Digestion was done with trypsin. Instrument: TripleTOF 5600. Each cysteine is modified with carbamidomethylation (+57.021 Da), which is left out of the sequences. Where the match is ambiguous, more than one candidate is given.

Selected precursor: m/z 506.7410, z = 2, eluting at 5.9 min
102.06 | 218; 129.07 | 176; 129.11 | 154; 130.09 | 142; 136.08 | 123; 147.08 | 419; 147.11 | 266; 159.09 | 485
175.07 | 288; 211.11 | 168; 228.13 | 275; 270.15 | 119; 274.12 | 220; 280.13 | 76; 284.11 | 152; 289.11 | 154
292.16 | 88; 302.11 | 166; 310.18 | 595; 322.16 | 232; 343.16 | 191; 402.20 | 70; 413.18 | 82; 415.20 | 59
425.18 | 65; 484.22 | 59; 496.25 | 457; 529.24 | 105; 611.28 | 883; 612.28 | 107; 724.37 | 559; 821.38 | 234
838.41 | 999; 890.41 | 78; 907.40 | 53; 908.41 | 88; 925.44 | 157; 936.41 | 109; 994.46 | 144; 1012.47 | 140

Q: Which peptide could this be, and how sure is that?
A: SSNLDWYK, 99%

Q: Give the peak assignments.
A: y6+ = 838.41, y4+ = 611.28, y2+ = 310.18, y5+ = 724.37, immonium W = 159.09, y3+ = 496.25, a2+ = 147.08, b2+ = 175.07, internal-NL = 228.13, y1+ = 147.11, y6-NH3+ = 821.38, internal-DW-CO = 274.12, internal-NLD = 343.16, internal-DW = 302.11, y7+ = 925.44, b3+ = 289.11, internal-NLDW = 529.24, y7-NH3+ = 908.41, b4+ = 402.20

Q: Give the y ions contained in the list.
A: y1, y2, y3, y4, y5, y6 and y7.

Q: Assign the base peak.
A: The ion y6+ gives the peak at m/z 838.41; it corresponds to the last 6 residues (NLDWYK), charge 1+.

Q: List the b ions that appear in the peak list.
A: b2, b3 and b4.